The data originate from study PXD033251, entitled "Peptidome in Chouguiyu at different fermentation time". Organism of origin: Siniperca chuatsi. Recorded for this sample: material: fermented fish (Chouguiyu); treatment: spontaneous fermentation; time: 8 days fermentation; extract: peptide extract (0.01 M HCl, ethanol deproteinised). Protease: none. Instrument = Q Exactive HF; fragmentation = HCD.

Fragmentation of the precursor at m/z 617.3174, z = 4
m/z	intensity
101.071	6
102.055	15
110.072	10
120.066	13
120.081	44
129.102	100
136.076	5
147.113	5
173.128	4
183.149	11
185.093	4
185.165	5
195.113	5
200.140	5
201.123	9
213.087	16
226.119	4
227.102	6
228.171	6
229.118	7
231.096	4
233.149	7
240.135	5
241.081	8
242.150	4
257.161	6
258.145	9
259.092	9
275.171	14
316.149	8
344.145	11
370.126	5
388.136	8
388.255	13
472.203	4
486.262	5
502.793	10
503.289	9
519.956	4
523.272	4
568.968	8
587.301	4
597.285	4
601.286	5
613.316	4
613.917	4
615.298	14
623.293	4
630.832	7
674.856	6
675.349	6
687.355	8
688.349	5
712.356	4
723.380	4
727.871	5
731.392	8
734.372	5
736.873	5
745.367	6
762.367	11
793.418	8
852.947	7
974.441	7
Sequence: KVEEEFPDLSKHNNHMAKVLT
How sure: 90%
Elemental formula: C108H172N30O34S
Theoretical neutral mass: 2465.2373 Da
Mass error: +1.3 ppm
Backbone bonds with an ion: 8 of 20
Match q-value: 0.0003
Precursor neutral mass: 2465.240 Da
Order taken from the database: K1-V2, P7-D8, L9-K18
Matched peaks:
y1: 120.066
y2: 233.149
y15++: 852.947
y15+++: 568.968
b2: 228.171
b4: 486.262
b5: 615.298
b6: 762.367
b8: 974.441
b18+++: 712.356
b19+++: 745.367
y1-H2O: 102.055
b5-H2O: 597.285
a5: 587.301
a6: 734.372
int(DLS): 316.149
int(EEE-H2O): 370.126
int(EEE): 388.136
Imm-H: 110.072
Imm-F: 120.081